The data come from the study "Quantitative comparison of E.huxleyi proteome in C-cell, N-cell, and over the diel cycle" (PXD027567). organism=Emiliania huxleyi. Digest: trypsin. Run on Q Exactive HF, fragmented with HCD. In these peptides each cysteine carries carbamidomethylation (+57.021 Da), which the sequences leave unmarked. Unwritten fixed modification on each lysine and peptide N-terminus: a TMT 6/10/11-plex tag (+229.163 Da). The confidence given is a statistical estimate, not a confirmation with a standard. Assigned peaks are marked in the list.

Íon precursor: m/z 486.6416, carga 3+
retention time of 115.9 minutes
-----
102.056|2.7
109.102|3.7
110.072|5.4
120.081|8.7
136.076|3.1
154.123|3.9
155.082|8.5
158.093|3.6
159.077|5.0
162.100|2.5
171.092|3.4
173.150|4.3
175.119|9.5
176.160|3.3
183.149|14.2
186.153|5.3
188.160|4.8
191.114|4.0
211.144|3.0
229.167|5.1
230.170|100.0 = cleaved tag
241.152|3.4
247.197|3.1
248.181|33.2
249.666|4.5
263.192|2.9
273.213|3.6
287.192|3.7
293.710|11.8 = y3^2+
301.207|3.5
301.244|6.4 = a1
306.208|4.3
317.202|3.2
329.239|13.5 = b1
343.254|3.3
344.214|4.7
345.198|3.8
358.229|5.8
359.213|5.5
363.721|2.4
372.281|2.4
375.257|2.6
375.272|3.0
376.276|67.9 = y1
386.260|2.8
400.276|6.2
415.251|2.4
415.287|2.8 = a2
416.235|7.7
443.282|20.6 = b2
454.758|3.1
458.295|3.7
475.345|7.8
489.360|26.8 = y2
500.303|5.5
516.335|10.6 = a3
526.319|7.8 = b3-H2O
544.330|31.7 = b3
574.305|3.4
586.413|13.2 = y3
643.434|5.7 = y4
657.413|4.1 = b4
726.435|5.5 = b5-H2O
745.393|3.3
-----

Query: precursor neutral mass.
In daltons, 1456.903, from (m/z − 1.00728) × 3.

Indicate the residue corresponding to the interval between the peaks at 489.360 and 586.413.
Delta = 97.053; match: proline (P) (residue mass 97.053).

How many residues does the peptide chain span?
It contains 10 residues.

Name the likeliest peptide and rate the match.
VNTISAGPLK (high, 99%)

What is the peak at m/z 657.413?
The ion at m/z 657.413 is b4, corresponding to the first 4 residues (VNTI), charge 1+.

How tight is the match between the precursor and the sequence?
The calculated m/z comes out at 486.6412, for an error of +0.7 ppm.

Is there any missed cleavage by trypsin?
There are none.

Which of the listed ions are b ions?
b1, b2, b3 and b4.